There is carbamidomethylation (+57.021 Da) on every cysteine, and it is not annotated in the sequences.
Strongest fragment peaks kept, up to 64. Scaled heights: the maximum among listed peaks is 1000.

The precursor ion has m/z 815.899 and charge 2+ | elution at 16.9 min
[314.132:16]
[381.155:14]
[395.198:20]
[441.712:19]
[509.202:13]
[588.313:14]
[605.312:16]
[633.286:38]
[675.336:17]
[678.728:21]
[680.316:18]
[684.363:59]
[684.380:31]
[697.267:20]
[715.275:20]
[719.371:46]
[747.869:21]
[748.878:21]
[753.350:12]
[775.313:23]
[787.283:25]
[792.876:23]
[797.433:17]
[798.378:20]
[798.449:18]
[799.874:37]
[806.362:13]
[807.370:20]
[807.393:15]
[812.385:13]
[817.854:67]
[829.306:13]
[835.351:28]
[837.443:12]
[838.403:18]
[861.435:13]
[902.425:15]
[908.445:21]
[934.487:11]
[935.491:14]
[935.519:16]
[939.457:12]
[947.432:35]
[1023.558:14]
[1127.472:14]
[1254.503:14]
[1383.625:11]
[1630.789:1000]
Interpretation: HGGEQTSHIPSEVPR, probability 90%
Modifications: none; Formula: C68H107N23O24; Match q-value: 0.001; Observed mass: 1629.783 Da
Labelled peaks:
mz,ion
381.155,b4
509.202,b5
680.316,b13^2
684.363,y6
807.393,precursor-NH3^2
947.432,b9
1630.789,precursor

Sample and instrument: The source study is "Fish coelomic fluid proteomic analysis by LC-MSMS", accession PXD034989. Protein digestion was performed with trypsin. The data come from timsTOF Pro.